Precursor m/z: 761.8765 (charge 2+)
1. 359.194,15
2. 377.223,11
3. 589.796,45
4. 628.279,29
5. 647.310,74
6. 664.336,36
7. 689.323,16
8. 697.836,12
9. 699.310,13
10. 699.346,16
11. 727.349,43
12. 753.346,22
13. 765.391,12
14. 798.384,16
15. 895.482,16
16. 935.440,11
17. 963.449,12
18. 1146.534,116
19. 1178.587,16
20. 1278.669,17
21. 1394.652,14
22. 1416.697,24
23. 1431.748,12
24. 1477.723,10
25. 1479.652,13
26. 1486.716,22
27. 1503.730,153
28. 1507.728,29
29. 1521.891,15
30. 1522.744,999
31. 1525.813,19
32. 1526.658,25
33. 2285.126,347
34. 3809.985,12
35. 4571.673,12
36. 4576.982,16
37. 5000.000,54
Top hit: KTFPNHAVYC[+57.0215]GTK
Confidence in the match: firm
PTMs: carbamidomethylation on C10
Elemental formula: C68H103N19O19S
Error: -0.9 ppm
Matched intensity: 58%
Bond coverage: 7 of 12
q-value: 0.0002
Order not fixed by the main ion series: P4-N5, Y9-K13
Annotated peaks: [(1522.744, "precursor"), (1146.534, "y10"), (647.310, "y11 2+"), (727.349, "y6"), (628.279, "y5"), (895.482, "b8"), (689.323, "y12-NH3 2+"), (798.384, "y7"), (1394.652, "y12"), (697.836, "y12 2+"), (935.440, "y8"), (377.223, "b3")]

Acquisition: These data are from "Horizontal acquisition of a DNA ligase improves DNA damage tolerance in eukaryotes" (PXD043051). Organism: Adineta vaga. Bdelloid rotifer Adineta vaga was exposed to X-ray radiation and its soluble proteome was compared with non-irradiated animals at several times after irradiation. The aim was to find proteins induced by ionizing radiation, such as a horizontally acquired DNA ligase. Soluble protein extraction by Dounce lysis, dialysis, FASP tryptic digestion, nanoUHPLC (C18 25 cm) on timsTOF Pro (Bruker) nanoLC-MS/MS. Digestion was done with trypsin. The spectra were recorded on timsTOF Pro.